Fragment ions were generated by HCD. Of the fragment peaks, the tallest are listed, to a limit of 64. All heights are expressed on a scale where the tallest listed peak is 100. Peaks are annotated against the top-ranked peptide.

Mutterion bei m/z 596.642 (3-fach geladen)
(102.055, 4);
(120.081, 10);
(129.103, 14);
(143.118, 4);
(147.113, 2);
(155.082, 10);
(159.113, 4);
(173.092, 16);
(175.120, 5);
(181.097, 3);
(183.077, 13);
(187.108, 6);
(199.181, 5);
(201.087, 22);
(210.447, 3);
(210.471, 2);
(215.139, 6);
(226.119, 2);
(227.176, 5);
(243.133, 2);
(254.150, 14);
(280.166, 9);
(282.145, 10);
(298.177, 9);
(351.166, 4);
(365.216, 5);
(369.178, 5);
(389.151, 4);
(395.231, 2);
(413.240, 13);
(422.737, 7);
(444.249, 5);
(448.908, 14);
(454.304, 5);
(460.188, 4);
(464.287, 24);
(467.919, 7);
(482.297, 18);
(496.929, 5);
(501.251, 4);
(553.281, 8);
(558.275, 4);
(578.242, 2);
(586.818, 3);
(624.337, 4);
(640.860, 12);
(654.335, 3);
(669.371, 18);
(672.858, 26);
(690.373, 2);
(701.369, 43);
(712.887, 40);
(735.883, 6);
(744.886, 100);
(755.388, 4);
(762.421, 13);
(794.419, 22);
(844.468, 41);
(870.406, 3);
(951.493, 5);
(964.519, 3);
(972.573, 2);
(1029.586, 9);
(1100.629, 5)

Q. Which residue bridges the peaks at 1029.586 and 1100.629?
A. Delta = 71.043; match: alanine (A) (residue mass 71.037).

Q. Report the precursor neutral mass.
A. 1786.904 Da, obtained as 3 × (m/z − 1.00728).

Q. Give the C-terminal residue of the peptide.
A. Leucine or isoleucine, written L/I.

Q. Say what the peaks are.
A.
- 444.25: y4
- 844.47: y7 +PFR
- 422.74: y7^2
- 972.57: y8 +K
- 1029.59: y9 +G
- 1100.63: y10 +A
- 624.34: y11^2 +M[+15.9949]
- 672.86: y12^2 +P
- 701.37: y13^2 +G
- 744.89: y14^2 +S
- 496.93: y14^3
- 794.42: y15^2 +V
- 201.09: b2 +EA
- 640.86: y12-CH4SO^2
- 669.37: y13-CH4SO^2
- 712.89: y14-CH4SO^2
- 735.88: y14-H2O^2
- 762.42: y15-CH4SO^2
- 183.08: b2-H2O
- 282.15: b3-H2O
- 369.18: b4-H2O
- 102.06: a1
- 173.09: a2
- 155.08: internal GP
- 159.11: internal VS-CO
- 187.11: internal VS
- 226.12: internal PQ
- 389.15: internal SGPM[+15.9949]
- 501.25: internal PM[+15.9949]AGK
- 120.08: F immonium

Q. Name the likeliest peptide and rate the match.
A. EAVSGPM[+15.9949]AGKPFRPQSL
Chance of being right: 0.99